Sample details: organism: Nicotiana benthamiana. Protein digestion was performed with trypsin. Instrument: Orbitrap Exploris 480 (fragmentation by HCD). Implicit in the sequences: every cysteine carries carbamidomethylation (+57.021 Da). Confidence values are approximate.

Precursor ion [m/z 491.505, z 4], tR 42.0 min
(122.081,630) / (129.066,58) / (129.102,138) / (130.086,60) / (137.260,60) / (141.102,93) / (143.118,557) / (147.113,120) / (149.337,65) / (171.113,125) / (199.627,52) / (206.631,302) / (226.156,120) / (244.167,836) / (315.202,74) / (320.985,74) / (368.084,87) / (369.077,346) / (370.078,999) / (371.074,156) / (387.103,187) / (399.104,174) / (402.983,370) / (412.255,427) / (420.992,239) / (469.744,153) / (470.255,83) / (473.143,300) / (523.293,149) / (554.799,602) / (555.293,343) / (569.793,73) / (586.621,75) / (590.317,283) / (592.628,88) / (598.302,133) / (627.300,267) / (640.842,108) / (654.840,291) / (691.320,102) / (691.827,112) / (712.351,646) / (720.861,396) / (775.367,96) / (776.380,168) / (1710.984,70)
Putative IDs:
* GLVRPAERNDAEDQPAPK, 0.99
Modifications: none
Molecular formula: C82H135N27O29
Cleavages seen: 9 of 17
Assignments:
(122.081,630) <n/a> / (129.066,58) <n/a> / (129.102,138) <y1-H2O> / (130.086,60) <y1-NH3> / (137.260,60) <n/a> / (141.102,93) <n/a> / (143.118,557) <a2> / (147.113,120) <y1> / (149.337,65) <n/a> / (171.113,125) <b2> / (199.627,52) <n/a> / (206.631,302) <y4^2> / (226.156,120) <y2-H2O> / (244.167,836) <y2> / (315.202,74) <y3> / (320.985,74) <n/a> / (368.084,87) <n/a> / (369.077,346) <n/a> / (370.078,999) <n/a> / (371.074,156) <n/a> / (387.103,187) <n/a> / (399.104,174) <n/a> / (402.983,370) <n/a> / (412.255,427) <y4> / (420.992,239) <n/a> / (469.744,153) <n/a> / (470.255,83) <n/a> / (473.143,300) <n/a> / (523.293,149) <y5-NH3> / (554.799,602) <b10^2> / (555.293,343) <n/a> / (569.793,73) <n/a> / (586.621,75) <n/a> / (590.317,283) <b11^2> / (592.628,88) <n/a> / (598.302,133) <y16^3> / (627.300,267) <n/a> / (640.842,108) <n/a> / (654.840,291) <b12^2> / (691.320,102) <n/a> / (691.827,112) <n/a> / (712.351,646) <b13^2> / (720.861,396) <n/a> / (775.367,96) <n/a> / (776.380,168) <b14^2> / (1710.984,70) <n/a>